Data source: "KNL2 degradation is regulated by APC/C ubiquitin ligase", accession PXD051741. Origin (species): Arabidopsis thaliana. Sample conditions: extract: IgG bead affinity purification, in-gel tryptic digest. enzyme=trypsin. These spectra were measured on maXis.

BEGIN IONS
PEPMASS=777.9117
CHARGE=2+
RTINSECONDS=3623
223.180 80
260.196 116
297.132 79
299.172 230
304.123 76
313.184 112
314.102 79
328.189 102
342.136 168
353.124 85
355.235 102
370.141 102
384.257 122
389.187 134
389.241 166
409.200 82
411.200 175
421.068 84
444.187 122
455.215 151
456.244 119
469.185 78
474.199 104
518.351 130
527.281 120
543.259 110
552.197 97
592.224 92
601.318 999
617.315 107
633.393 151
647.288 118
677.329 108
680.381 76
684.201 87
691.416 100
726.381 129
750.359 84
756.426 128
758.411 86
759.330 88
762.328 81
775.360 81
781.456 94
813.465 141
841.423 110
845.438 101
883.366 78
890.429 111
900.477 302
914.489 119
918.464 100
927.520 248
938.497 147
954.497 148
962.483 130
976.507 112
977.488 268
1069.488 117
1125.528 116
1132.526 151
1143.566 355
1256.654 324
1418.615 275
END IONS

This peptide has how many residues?
14 residues.

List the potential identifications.
GAAVLDQWIPDEIK, firm, 99%

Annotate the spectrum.
260.196 -> y2+ | 299.172 -> b4+ | 355.235 -> int(AAVL) | 389.241 -> y3+ | 455.215 -> int(IPDE) | 456.244 -> int(VLDQ) | 527.281 -> b6+ | 543.259 -> int(LDQW) | 601.318 -> y5+ | 841.423 -> b8+ | 900.477 -> y7+ | 954.497 -> b9+ | 1143.566 -> y9+ | 1256.654 -> y10+

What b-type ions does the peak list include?
b4, b6, b8 and b9.